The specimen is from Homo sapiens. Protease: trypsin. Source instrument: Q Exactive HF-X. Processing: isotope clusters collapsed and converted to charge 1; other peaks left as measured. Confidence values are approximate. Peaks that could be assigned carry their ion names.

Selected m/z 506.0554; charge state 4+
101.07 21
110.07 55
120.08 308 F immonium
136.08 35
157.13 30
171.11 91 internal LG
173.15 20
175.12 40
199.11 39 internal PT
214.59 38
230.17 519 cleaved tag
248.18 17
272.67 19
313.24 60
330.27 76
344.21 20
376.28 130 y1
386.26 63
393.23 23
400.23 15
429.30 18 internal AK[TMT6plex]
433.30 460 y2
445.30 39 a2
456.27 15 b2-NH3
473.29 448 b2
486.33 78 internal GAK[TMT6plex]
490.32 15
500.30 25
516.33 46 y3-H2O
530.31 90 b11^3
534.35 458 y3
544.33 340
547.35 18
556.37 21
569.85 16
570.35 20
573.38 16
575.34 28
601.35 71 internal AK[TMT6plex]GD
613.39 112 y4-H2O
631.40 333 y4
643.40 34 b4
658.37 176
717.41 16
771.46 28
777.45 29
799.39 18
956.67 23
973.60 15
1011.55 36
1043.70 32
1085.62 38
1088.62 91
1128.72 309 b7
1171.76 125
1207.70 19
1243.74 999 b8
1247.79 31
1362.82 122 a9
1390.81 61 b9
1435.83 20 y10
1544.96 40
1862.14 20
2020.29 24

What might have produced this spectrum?
#1 DK[TMT6plex]LGAK[TMT6plex]GDFPTGK[TMT6plex] [0.99]

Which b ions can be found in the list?
b2, b4, b7, b8, b9 and b11.

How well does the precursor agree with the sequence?
The m/z should be 506.0554 in theory, so the error is 0.0 ppm.

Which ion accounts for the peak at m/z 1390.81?
m/z 1390.81 is due to b9, that is, the first 9 residues (DKLGAKGDF), charge 1+.